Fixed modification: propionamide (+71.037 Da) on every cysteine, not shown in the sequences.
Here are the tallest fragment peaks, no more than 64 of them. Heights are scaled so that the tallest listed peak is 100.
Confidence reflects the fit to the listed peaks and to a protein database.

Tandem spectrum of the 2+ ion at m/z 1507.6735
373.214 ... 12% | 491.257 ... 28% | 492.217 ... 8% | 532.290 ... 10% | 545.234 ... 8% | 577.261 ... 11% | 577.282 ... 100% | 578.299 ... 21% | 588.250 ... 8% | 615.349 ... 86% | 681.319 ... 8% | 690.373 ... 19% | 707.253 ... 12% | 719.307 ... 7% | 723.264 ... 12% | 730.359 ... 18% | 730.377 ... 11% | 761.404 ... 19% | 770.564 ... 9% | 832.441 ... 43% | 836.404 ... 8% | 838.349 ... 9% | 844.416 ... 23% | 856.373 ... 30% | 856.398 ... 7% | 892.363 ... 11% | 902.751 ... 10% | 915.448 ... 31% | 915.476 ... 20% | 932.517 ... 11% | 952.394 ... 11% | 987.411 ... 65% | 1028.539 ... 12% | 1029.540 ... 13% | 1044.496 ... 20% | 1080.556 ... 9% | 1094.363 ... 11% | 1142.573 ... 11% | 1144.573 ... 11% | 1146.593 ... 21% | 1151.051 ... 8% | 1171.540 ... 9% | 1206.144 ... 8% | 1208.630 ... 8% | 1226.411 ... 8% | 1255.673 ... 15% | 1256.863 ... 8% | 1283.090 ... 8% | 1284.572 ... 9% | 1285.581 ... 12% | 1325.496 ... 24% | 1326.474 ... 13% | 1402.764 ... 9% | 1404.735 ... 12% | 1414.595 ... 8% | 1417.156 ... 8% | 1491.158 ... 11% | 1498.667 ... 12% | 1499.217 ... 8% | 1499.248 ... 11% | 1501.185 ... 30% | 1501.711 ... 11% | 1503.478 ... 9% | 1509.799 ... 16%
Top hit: SDFEENGSMDNVCLFLNLANDPTIER
Posterior probability: 90%
Other contenders: n/a
PTMs: only the fixed ones
Molecular formula: C127H196N34O47S2
Precursor mass error: -3.6 ppm
Intensity explained: 24%
Bonds covered: 9 of 25
Protein match: V-type proton ATPase subunit B, brain isoform (ATP6V1B2, P21281)
Taxon: Homo sapiens
Measured neutral mass: 3013.332 Da
Order not fixed by the main ion series: S1-N11, C13-F15, P22-R26
Peak labels:
373.214 ... 12% n/a | 491.257 ... 28% n/a | 492.217 ... 8% n/a | 532.290 ... 10% n/a | 545.234 ... 8% n/a | 577.261 ... 11% n/a | 577.282 ... 100% n/a | 578.299 ... 21% n/a | 588.250 ... 8% n/a | 615.349 ... 86% y5 | 681.319 ... 8% n/a | 690.373 ... 19% n/a | 707.253 ... 12% n/a | 719.307 ... 7% n/a | 723.264 ... 12% n/a | 730.359 ... 18% n/a | 730.377 ... 11% y6 | 761.404 ... 19% n/a | 770.564 ... 9% n/a | 832.441 ... 43% n/a | 836.404 ... 8% n/a | 838.349 ... 9% n/a | 844.416 ... 23% y7 | 856.373 ... 30% n/a | 856.398 ... 7% n/a | 892.363 ... 11% n/a | 902.751 ... 10% n/a | 915.448 ... 31% y8 | 915.476 ... 20% n/a | 932.517 ... 11% n/a | 952.394 ... 11% n/a | 987.411 ... 65% n/a | 1028.539 ... 12% y9 | 1029.540 ... 13% y9 M+1 | 1044.496 ... 20% n/a | 1080.556 ... 9% n/a | 1094.363 ... 11% b10-H2O | 1142.573 ... 11% y10 | 1144.573 ... 11% n/a | 1146.593 ... 21% n/a | 1151.051 ... 8% n/a | 1171.540 ... 9% n/a | 1206.144 ... 8% n/a | 1208.630 ... 8% n/a | 1226.411 ... 8% b11 | 1255.673 ... 15% y11 | 1256.863 ... 8% n/a | 1283.090 ... 8% n/a | 1284.572 ... 9% n/a | 1285.581 ... 12% n/a | 1325.496 ... 24% b12 | 1326.474 ... 13% n/a | 1402.764 ... 9% n/a | 1404.735 ... 12% n/a | 1414.595 ... 8% n/a | 1417.156 ... 8% n/a | 1491.158 ... 11% n/a | 1498.667 ... 12% precursor-H2O(2+) | 1499.217 ... 8% n/a | 1499.248 ... 11% n/a | 1501.185 ... 30% n/a | 1501.711 ... 11% n/a | 1503.478 ... 9% n/a | 1509.799 ... 16% n/a

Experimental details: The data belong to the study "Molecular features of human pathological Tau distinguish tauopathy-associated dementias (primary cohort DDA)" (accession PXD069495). Derived from Homo sapiens. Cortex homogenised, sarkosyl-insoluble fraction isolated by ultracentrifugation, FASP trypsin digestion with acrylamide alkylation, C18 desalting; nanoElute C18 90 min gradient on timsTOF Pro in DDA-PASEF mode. The sample: material: cerebral cortex; clinical group: chronic traumatic encephalopathy; extract: sarkosyl-insoluble fraction. Protease for the digest: trypsin. Instrument: timsTOF Pro.